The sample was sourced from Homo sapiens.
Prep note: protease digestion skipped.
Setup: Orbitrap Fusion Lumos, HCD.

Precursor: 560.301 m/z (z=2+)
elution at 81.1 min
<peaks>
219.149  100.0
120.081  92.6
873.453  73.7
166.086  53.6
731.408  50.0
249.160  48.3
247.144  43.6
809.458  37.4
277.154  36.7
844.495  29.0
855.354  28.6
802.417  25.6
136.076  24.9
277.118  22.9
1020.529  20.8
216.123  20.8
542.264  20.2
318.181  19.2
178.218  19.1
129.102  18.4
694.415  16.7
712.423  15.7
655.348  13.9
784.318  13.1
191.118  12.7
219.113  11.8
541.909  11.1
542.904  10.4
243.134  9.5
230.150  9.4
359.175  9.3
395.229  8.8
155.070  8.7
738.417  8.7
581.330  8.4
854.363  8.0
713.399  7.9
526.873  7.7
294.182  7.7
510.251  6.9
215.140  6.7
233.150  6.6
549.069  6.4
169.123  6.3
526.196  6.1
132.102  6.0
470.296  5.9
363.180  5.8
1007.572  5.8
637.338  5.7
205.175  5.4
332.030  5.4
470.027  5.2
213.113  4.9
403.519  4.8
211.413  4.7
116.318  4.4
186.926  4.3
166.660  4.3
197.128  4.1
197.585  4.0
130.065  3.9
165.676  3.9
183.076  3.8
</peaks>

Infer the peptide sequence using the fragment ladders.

Precursor neutral mass is 1118.587 Da (m/z 560.301, charge state 2+).

y series, C-terminal end first, starting from the mass of water plus a proton (19.018):
y1 166.086: +147.068 = F
y2 294.182: +128.096 = K
y3 395.229: +101.047 = T
y4 542.264: +147.035 = M(+15.99)
y5 655.348: +113.084 = L/I
y6 802.417: +147.069 = F
y7 873.453: +71.036 = A
y8 1020.529: +147.076 = F
Last y ion to MH+: 99.07 = V

b fragments, read from the N-terminus, starting with one proton (1.007):
b2 247.144: +246.137 = a gap that could be F + V
b3 318.181: +71.037 = A

The matching sequence is VFAFIM[Oxidation]TKF, which has a calculated mass of 1118.583 Da. Note that the steps do not separate L from I.

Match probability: 99%
Peak assignments:
* 120.081 = Imm-F
* 166.086 = y1
* 191.118 = internal FA-CO
* 219.113 = internal FA
* 219.149 = a2
* 230.150 = internal TK
* 247.144 = b2
* 277.154 = y2-NH3
* 294.182 = y2
* 318.181 = b3
* 395.229 = y3
* 542.264 = y4
* 637.338 = y5-H2O
* 655.348 = y5
* 738.417 = y6-CH4SO
* 802.417 = y6
* 809.458 = y7-CH4SO
* 873.453 = y7
* 1020.529 = y8